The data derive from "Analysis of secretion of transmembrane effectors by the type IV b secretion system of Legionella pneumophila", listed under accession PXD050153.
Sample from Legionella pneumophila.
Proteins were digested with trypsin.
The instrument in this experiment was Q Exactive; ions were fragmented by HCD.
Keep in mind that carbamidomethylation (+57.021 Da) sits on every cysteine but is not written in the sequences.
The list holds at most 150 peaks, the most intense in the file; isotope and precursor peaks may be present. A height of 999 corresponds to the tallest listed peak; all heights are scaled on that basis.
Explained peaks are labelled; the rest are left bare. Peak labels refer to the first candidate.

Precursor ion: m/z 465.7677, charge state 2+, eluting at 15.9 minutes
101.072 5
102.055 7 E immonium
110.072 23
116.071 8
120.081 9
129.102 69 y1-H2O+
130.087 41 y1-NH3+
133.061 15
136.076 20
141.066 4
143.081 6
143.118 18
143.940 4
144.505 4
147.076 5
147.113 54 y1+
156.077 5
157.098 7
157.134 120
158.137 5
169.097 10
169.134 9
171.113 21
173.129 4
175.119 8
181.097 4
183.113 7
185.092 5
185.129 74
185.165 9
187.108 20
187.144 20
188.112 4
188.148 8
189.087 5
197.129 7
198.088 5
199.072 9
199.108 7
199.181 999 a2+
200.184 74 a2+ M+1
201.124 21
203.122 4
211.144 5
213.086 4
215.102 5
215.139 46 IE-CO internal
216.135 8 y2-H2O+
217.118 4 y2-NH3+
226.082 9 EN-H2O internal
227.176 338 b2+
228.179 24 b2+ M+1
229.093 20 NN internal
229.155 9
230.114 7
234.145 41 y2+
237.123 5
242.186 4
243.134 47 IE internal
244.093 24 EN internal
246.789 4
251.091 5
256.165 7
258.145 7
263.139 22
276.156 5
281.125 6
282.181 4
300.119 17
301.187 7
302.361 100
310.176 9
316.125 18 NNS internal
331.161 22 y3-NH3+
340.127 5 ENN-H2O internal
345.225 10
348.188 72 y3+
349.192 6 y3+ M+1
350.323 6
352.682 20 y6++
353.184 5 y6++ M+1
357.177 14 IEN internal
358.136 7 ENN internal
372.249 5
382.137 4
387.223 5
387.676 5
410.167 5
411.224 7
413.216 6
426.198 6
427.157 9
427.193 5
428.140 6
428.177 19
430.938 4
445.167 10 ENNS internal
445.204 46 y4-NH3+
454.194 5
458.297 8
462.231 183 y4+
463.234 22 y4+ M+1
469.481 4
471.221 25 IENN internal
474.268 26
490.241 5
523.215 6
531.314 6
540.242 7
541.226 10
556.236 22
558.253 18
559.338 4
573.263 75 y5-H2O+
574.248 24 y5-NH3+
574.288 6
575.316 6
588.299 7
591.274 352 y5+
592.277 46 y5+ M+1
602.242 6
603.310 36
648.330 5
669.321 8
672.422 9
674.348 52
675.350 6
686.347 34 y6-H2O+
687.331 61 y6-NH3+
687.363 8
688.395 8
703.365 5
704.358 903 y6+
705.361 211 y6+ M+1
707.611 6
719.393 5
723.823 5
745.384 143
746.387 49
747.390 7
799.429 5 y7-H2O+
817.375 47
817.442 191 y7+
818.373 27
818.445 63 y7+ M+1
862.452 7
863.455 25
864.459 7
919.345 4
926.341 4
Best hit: LLIENNSK
Match probability: 99%
Mods: none
Formula: C40H71N11O14
Monoisotopic mass: 929.5182 Da
Explained intensity: 74%
Cleavages seen: 7 of 7
Neutral mass: 929.521 Da
Stretches of unproven order: none